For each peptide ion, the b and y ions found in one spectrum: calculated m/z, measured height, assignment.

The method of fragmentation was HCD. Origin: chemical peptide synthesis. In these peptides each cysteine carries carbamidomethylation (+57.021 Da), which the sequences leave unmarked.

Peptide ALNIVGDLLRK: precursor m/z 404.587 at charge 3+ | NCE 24
[147.113,1] y_1, [185.128,22] b_2,
[208.653,1] y_3++, [265.195,4] y_4++,
[299.171,7] b_3, [303.214,1] y_2,
[322.708,1] y_5++, [351.219,8] y_6++,
[400.753,30] y_7++, [412.255,2] b_4,
[416.298,2] y_3, [457.295,21] y_8++,
[511.324,1] b_5, [514.317,100] y_9++,
[529.382,4] y_4, [570.859,14] y_10++,
[644.409,2] y_5, [701.430,23] y_6,
[800.499,26] y_7, [913.583,1] y_8

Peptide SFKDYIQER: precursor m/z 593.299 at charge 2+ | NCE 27
[175.119,6] y_1, [235.108,8] b_2,
[304.162,3] y_2, [363.203,3] b_3,
[432.220,13] y_3, [476.248,93] y_7++,
[478.230,17] b_4, [545.304,17] y_4,
[549.783,16] y_8++, [641.293,6] b_5,
[708.367,38] y_5, [754.377,4] b_6,
[823.394,100] y_6, [882.436,2] b_7,
[951.489,40] y_7, [1011.478,2] b_8

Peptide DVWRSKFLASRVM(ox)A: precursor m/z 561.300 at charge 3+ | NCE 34
[215.103,25] b_2, [237.090,5] y_2,
[325.668,1] y_6++, [336.159,3] y_3,
[382.210,3] y_7++, [386.709,2] b_6++,
[401.182,1] b_3, [455.744,2] y_8++,
[460.243,50] b_7++, [492.260,4] y_4,
[516.785,20] b_8++, [552.303,6] b_9++,
[557.283,8] b_4, [563.308,1] y_10++,
[579.292,45] y_5, [641.358,8] y_11++,
[644.315,5] b_5, [650.329,100] y_6,
[673.870,5] b_11++, [723.404,3] b_12++,
[734.398,43] y_12++, [763.413,43] y_7,
[772.410,41] b_6, [796.922,1] b_13++,
[910.482,11] y_8, [919.478,8] b_7

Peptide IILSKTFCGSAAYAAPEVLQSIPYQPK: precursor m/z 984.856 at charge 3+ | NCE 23
[147.113,2] y_1, [227.175,10] b_2,
[244.166,49] y_2, [340.259,4] b_3,
[372.224,4] y_3, [427.292,1] b_4,
[480.761,1] y_8++, [510.781,1] b_9++,
[535.287,2] y_4, [554.297,1] b_10++,
[555.386,3] b_5, [589.816,6] b_11++,
[625.334,17] b_12++, [632.340,100] y_5,
[656.434,1] b_6, [699.885,57] y_12++,
[706.866,16] b_13++, [735.404,11] y_13++,
[742.384,23] b_14++, [745.424,16] y_6,
[770.922,1] y_14++, [777.903,13] b_15++,
[803.503,2] b_7, [832.456,21] y_7,
[852.454,1] y_15++, [890.951,4] b_17++,
[940.485,9] b_18++, [960.515,17] y_8,
[995.518,1] y_19++, [997.027,5] b_19++,
[1020.555,1] b_9, [1061.056,3] b_20++,
[1073.599,14] y_9, [1104.572,7] b_21++,
[1107.587,1] b_10, [1161.114,3] b_22++,
[1172.667,4] y_10, [1178.624,3] b_11,
[1249.661,14] b_12, [1301.710,2] y_11,
[1363.697,2] y_25++, [1398.763,58] y_12,
[1412.724,5] b_13, [1469.800,7] y_13,
[1483.761,9] b_14, [1540.837,5] y_14,
[1554.798,29] b_15, [1879.962,1] b_18

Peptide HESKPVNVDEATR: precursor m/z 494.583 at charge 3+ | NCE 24
[175.119,7] y_1, [267.109,34] b_2,
[276.167,2] y_2, [290.148,11] b_5++,
[296.140,1] y_5++, [339.682,45] b_6++,
[345.674,2] y_6++, [347.204,16] y_3,
[354.141,3] b_3, [396.704,14] b_7++,
[402.696,2] y_7++, [446.238,27] b_8++,
[476.246,36] y_4, [482.236,13] b_4,
[500.757,26] y_9++, [503.751,37] b_9++,
[564.804,5] y_10++, [568.273,7] b_10++,
[591.273,100] y_5, [603.791,5] b_11++,
[608.320,52] y_11++, [654.315,3] b_12++,
[672.841,60] y_12++, [678.357,12] b_6,
[690.342,44] y_6, [792.400,3] b_7,
[804.385,52] y_7, [903.453,4] y_8,
[1000.506,18] y_9

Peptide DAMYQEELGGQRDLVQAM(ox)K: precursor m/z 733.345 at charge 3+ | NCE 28
[147.113,5] y_1, [187.071,25] b_2,
[294.148,6] y_2, [318.112,42] b_3,
[365.185,9] y_3, [481.175,7] b_4,
[493.244,8] y_4, [581.306,7] y_10++,
[592.312,5] y_5, [609.817,22] y_11++,
[666.359,13] y_12++, [705.396,4] y_6,
[730.880,20] y_13++, [795.401,70] y_14++,
[859.431,78] y_15++, [940.962,100] y_16++,
[1006.482,24] y_17++, [1037.424,2] b_9,
[1161.604,2] y_10, [1218.626,2] y_11

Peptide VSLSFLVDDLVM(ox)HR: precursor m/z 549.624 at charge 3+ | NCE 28
[156.593,1] y_2++, [175.119,6] y_1,
[187.108,44] b_2, [230.110,1] y_3++,
[279.644,1] y_4++, [300.192,2] b_3,
[312.178,9] y_2, [336.187,3] y_5++,
[387.224,4] b_4, [393.700,5] y_6++,
[451.213,7] y_7++, [459.213,15] y_3,
[500.748,21] y_8++, [534.292,2] b_5,
[557.290,34] y_9++, [558.282,17] y_4,
[630.824,45] y_10++, [647.376,2] b_6,
[671.366,8] y_5, [674.340,100] y_11++,
[730.882,80] y_12++, [774.398,92] y_13++,
[786.393,11] y_6, [901.420,33] y_7,
[976.499,1] b_9, [1000.488,23] y_8,
[1089.583,1] b_10, [1113.572,8] y_9,
[1260.641,1] y_10, [1347.673,1] y_11

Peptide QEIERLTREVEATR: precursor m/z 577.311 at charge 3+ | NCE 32
[175.119,100] y_1, [258.108,29] b_2,
[347.204,39] y_3, [371.193,8] b_3,
[430.733,8] y_7++, [476.246,47] y_4,
[481.257,18] y_8++, [513.788,26] b_8++,
[537.799,38] y_9++, [575.315,35] y_5,
[578.309,32] b_9++, [615.849,19] y_10++,
[627.844,9] b_10++, [692.365,59] b_11++,
[704.357,39] y_6, [727.884,28] b_12++,
[736.913,16] y_12++, [778.407,41] b_13++,
[801.434,54] y_13++